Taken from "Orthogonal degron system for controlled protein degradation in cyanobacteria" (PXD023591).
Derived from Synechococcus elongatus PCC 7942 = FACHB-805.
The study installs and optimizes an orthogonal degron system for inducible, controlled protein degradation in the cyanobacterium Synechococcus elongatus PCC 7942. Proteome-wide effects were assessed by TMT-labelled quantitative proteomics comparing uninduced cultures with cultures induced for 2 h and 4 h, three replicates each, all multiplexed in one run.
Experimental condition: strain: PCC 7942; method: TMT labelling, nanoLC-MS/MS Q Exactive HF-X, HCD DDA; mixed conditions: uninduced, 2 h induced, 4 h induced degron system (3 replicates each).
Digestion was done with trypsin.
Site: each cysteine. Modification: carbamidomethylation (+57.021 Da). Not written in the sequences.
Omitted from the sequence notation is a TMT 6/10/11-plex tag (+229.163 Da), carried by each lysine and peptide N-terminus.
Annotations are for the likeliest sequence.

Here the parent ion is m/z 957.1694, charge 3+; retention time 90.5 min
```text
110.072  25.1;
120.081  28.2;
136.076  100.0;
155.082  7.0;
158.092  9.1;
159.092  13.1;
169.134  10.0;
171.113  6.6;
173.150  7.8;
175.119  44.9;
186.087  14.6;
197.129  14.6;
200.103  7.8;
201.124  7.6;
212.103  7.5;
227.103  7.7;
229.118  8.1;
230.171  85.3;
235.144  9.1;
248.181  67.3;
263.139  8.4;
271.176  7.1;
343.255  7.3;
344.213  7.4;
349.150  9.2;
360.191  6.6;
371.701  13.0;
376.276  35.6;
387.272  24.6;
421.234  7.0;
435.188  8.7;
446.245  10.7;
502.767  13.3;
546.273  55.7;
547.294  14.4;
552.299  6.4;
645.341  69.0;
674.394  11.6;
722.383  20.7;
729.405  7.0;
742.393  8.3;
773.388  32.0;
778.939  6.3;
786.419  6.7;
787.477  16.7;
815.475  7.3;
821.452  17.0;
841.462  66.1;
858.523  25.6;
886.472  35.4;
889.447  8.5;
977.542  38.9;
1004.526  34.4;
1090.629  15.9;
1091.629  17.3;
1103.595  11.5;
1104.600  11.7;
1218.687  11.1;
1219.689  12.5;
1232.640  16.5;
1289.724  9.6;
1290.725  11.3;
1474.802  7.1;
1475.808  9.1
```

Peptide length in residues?
Residues: 24.

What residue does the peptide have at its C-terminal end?
R, arginine.

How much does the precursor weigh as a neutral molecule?
The neutral mass is 2868.486 Da, from (m/z − 1.00728) × 3.

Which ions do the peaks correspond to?
y1 +R	175.119
y3 +VL	387.272
y6 +GYD	722.383
y7 +V	821.452
y9 +GV	977.542
y10 +L	1090.629
y11 +Q	1218.687
y12 +A	1289.724
y14 +GQ	1474.802
b1 +N	344.213
b3 +SD	546.273
b4 +V	645.341
b5 +P	742.393
b6 +V	841.462
b7 +Y	1004.526
b8 +V	1103.595
b9 +E	1232.640
y1-NH3	158.092
y2-NH3	271.176
int VP-CO	169.134
int LG	171.113
int GQ	186.087
int VP	197.129
int QA	200.103
int VE-CO	201.124
int VE	229.118
int VY-CO	235.144
int VY	263.139
int YGQ	349.150
int PVY	360.191
int VGYD	435.188
imm Y	136.076
intact tag	230.171
y10 M+1	1091.629
b8 M+1	1104.600
y11 M+1	1219.689
y12 M+1	1290.725
y14 M+1	1475.808

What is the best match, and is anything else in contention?
1. NSDVPVYVEYGQAQLGVVGYDVLR [99%]

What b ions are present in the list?
b1, b3, b4, b5, b6, b7, b8 and b9.

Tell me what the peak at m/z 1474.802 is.
The m/z 1474.802 peak is y14, meaning the last 14 residues (GQAQLGVVGYDVLR), charge 1+.

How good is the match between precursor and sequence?
That is an error of +0.1 ppm, since the calculated m/z is 957.1693.

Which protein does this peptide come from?
ATP phosphoribosyltransferase (hisG, Q31Q54), residues 53 to 76.